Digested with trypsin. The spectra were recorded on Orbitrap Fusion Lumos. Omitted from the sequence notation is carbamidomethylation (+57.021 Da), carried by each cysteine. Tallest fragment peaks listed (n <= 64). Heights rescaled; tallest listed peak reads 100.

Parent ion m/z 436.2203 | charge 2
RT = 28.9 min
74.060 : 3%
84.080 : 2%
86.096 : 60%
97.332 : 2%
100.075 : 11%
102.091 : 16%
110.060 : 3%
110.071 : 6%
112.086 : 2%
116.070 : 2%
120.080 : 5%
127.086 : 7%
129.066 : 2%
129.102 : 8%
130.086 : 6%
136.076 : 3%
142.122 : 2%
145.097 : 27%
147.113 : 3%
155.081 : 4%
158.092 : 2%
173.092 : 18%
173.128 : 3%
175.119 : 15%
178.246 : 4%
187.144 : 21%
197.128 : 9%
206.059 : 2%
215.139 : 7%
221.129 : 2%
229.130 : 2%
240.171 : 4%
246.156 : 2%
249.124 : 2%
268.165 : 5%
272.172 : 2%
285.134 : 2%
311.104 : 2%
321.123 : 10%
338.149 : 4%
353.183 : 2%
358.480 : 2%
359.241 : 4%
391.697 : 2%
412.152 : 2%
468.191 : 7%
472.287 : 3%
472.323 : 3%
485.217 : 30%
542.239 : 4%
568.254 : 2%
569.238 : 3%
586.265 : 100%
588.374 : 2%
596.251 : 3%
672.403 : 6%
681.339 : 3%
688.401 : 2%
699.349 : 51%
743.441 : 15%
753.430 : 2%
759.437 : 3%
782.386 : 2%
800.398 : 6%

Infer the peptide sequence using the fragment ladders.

Precursor record: m/z 436.2203 | charge 2+ | neutral mass 870.426 Da.

y ladder (C-terminus first), start = water + proton (19.018):
y1 175.119: +156.101 = R
y2 338.149: +163.030 = M(+31.99)
y3 485.217: +147.068 = F
y4 586.265: +101.048 = T
y5 699.349: +113.084 = L/I
y6 800.398: +101.049 = T
Intact peptide (MH+) less the final y ion: 71.04 = A

The spectrum matches ATITFM[+31.9898]R, whose calculated mass is 870.427 Da. The ladders do not distinguish L from I.

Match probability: 0.90
Identified fragments:
74.060,Imm-T
86.096,Imm-L/I
112.086,Imm-R-NH3
120.080,Imm-F
145.097,a2
155.081,b2-H2O
158.092,y1-NH3
173.092,b2
175.119,y1
187.144,internal TI-CO
197.128,internal TI-H2O
215.139,internal TI
221.129,internal TF-CO
249.124,internal TF
268.165,b3-H2O
311.104,internal FM[+31.9898]
321.123,y2-NH3
338.149,y2
391.697,y6-H2O++
412.152,internal TFM[+31.9898]
468.191,y3-NH3
485.217,y3
568.254,y4-H2O
569.238,y4-NH3
586.265,y4
681.339,y5-H2O
699.349,y5
782.386,y6-H2O
800.398,y6